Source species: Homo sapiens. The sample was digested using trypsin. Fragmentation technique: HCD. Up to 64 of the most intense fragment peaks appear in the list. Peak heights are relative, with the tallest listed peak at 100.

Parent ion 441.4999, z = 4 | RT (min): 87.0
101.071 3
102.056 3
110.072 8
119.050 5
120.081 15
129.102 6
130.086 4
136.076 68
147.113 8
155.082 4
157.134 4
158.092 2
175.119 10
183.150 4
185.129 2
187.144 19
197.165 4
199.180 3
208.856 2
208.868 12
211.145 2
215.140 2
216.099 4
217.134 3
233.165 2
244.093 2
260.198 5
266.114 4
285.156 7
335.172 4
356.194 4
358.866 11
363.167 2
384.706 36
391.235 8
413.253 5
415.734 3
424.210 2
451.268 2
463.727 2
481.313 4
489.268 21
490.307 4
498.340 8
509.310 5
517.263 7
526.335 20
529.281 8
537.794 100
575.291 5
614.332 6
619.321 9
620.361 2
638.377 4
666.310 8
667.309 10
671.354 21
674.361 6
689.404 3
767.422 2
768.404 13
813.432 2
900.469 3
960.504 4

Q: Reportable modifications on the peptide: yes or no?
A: The answer is no.

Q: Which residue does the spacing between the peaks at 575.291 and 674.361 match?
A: The two peaks differ by 99.070; this matches valine (V), residue mass 99.068.

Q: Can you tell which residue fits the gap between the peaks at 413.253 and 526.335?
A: Difference 113.082, in line with leucine or isoleucine (L/I) (residue mass 113.084).

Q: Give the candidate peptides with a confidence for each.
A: {"KLNGLYPFRVNSAQR": "99%"}

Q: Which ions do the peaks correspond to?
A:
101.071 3 imm(Q)
102.056 3 none
110.072 8 none
119.050 5 none
120.081 15 imm(F)
129.102 6 none
130.086 4 none
136.076 68 imm(Y)
147.113 8 none
155.082 4 none
157.134 4 none
158.092 2 y1-17
175.119 10 y1
183.150 4 none
185.129 2 none
187.144 19 none
197.165 4 none
199.180 3 none
208.856 2 none
208.868 12 none
211.145 2 none
215.140 2 none
216.099 4 none
217.134 3 none
233.165 2 none
244.093 2 none
260.198 5 none
266.114 4 none
285.156 7 internal LNG
335.172 4 none
356.194 4 none
358.866 11 y9^3
363.167 2 none
384.706 36 none
391.235 8 none
413.253 5 b4
415.734 3 y7^2
424.210 2 none
451.268 2 none
463.727 2 none
481.313 4 none
489.268 21 y8^2
490.307 4 none
498.340 8 a5
509.310 5 b5-17
517.263 7 none
526.335 20 b5
529.281 8 y9-17^2
537.794 100 y9^2
575.291 5 y5
614.332 6 none
619.321 9 y10^2
620.361 2 none
638.377 4 none
666.310 8 none
667.309 10 none
671.354 21 none
674.361 6 y6
689.404 3 b6
767.422 2 none
768.404 13 none
813.432 2 y7-17
900.469 3 none
960.504 4 y8-17